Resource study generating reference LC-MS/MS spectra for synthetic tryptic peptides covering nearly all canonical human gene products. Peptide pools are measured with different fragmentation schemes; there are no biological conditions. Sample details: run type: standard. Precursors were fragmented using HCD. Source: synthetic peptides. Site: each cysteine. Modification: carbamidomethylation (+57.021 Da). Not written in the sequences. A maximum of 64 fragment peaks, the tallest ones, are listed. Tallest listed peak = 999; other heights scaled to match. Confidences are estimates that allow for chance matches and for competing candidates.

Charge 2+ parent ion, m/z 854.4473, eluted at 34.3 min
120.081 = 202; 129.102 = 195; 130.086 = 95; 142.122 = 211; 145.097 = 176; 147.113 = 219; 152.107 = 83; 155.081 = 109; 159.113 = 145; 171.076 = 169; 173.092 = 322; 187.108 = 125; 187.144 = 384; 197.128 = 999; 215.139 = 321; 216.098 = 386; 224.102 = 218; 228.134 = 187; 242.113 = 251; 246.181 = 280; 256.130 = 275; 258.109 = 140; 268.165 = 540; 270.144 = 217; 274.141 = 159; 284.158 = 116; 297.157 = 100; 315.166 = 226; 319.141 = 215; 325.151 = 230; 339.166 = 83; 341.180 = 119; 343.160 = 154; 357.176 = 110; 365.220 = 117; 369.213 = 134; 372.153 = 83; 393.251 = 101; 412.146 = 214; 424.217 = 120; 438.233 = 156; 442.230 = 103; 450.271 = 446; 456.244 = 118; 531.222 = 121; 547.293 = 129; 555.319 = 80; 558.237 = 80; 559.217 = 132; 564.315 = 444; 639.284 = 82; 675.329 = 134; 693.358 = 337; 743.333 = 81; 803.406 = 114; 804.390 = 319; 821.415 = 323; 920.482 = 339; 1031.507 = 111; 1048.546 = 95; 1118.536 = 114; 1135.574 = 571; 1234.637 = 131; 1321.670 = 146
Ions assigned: 147.113: y1, 246.181: y2, 393.251: y3, 450.271: y4, 564.315: y5, 693.358: y6, 821.415: y7, 920.482: y8, 1048.546: y9, 1135.574: y10, 1234.637: y11, 1321.670: y12, 215.139: b2, 129.102: y1-H2O, 130.086: y1-NH3, 547.293: y5-NH3, 803.406: y7-H2O, 804.390: y7-NH3, 1031.507: y9-NH3, 1118.536: y10-NH3, 197.128: b2-H2O, 268.165: b3-H2O, 369.213: b4-H2O, 456.244: b5-H2O, 555.319: b6-H2O, 187.144: a2, 145.097: internal TA-CO, 155.081: internal TA-H2O, 159.113: internal SV-CO, 173.092: internal TA, 187.108: internal SV, 216.098: internal SQ, 228.134: internal QV, 256.130: internal TAT-H2O, 258.109: internal QE, 274.141: internal TAT, 297.157: internal VSQ-H2O, 315.166: internal VSQ, 319.141: internal NGF, 339.166: internal VQE-H2O, 357.176: internal VQE, 372.153: internal QEN, 120.081: immonium F
Interpretation: LTATSVSQVQENGFVK
Chance of being right: 0.99
Mods: none | Elemental formula: C74H122N20O26 | Theoretical neutral mass: 1706.8839 Da | Error: -2.3 ppm | Share of listed intensity explained: 77% | Order taken from the database: L1-T2, A3-T4